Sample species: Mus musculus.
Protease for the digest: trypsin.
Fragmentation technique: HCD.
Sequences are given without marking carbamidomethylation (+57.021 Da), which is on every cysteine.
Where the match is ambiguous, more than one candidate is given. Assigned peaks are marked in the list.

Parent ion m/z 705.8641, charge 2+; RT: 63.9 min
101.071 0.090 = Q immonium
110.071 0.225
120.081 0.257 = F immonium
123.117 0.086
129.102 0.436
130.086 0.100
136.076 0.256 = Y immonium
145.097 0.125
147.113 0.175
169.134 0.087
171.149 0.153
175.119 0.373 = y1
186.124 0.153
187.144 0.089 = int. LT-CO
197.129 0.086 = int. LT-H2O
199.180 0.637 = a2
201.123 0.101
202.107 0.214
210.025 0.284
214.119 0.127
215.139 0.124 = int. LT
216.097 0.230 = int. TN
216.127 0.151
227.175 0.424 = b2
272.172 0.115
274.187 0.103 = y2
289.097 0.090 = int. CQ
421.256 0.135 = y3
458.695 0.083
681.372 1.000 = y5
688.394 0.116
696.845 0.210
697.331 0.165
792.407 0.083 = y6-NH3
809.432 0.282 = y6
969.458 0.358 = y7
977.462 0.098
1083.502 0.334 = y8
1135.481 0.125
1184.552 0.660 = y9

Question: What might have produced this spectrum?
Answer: ILTNCQPYFVR - high

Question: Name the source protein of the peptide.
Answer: Unconventional myosin-VIIb (Myo7b, Q99MZ6), residues 643 to 653.